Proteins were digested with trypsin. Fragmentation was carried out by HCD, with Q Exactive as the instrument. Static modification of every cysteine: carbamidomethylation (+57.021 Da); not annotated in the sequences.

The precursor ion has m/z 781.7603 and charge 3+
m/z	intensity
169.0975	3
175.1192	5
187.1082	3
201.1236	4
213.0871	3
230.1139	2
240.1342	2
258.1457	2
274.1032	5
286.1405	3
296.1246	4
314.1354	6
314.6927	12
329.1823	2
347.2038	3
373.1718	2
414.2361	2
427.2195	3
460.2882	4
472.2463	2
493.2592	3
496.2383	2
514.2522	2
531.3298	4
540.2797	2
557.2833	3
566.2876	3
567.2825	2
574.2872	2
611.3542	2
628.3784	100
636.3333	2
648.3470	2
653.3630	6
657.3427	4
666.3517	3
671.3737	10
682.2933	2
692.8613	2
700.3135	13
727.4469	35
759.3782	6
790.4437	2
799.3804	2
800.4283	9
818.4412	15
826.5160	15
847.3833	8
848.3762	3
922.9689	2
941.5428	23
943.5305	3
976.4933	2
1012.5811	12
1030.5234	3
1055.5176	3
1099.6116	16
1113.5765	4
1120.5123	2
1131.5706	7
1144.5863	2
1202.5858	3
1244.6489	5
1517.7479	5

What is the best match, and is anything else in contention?
EKATQIFPDTLSADVVPALTAR - 99%

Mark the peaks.
169.0975 int. PA; 175.1192 y1; 201.1236 int. LS; 213.0871 int. PD; 230.1139 int. TQ; 240.1342 b2-H2O; 258.1457 b2; 274.1032 int. SAD; 286.1405 int. ADV; 296.1246 int. PDT-H2O; 314.1354 int. PDT; 314.6927 y6^2+; 329.1823 b3; 347.2038 y3; 373.1718 int. SADV; 414.2361 int. ATQI; 427.2195 int. PDTL; 460.2882 y4; 514.2522 int. PDTLS; 531.3298 y5; 540.2797 b5-H2O; 557.2833 b10-H2O^2+; 566.2876 b10^2+; 611.3542 y6-NH3; 628.3784 y6; 653.3630 b6-H2O; 657.3427 b12-H2O^2+; 666.3517 b12^2+; 671.3737 b6; 692.8613 b13-H2O^2+; 727.4469 y7; 759.3782 b14^2+; 790.4437 a7; 800.4283 b7-H2O; 818.4412 b7; 826.5160 y8; 941.5428 y9; 1012.5811 y10; 1030.5234 b9; 1099.6116 y11; 1131.5706 b10; 1244.6489 b11; 1517.7479 b14